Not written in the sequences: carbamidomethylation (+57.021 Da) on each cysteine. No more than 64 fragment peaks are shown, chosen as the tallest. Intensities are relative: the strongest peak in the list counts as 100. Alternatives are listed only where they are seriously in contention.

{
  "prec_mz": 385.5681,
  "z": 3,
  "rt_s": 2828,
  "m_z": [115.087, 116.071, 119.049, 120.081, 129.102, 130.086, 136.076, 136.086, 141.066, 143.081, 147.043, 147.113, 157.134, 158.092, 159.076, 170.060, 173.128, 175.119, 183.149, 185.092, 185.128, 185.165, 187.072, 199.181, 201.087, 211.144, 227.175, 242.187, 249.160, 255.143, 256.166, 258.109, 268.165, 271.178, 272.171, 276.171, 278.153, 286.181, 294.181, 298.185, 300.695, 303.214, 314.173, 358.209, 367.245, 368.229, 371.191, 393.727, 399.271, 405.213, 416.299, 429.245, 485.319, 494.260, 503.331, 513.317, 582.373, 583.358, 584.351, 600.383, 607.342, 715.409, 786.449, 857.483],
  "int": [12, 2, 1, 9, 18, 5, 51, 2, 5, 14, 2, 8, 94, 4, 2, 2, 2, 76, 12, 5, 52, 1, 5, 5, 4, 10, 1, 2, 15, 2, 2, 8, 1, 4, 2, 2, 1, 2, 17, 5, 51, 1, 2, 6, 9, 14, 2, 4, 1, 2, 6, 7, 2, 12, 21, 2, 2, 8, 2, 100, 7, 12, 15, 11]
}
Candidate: ALLAADPSLKR
Confidence: very strong
Could also be: none found
Elemental formula: C51H91N15O15; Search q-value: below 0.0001; Species: Solanum lycopersicum; Precursor neutral mass: 1153.682 Da; Residues the ladder does not order: A1-L2
Fragment assignments:
mz,ion
115.087,internal-AA-CO
143.081,internal-AA
157.134,a2
158.092,y1-NH3
159.076,internal-AD-CO
175.119,y1
185.092,internal-PS
185.128,b2
187.072,internal-AD
199.181,internal-LL-CO
227.175,internal-LL
242.187,internal-LK
256.166,internal-LAA
258.109,internal-AAD
300.695,y5^2+
303.214,y2
358.209,y6^2+
371.191,internal-LAAD
393.727,y7^2+
399.271,y3-NH3
416.299,y3
429.245,y8^2+
485.319,y4-H2O
503.331,y4
582.373,y5-H2O
583.358,y5-NH3
600.383,y5
715.409,y6
786.449,y7
857.483,y8

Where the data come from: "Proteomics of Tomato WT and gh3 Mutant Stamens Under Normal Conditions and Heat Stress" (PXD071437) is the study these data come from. The sample was obtained from Solanum lycopersicum. Recorded for this sample: strain: Micro-Tom; material: stamens from 10 mm floral buds. The peptides result from digestion with trypsin. The mass spectrometer was Q Exactive.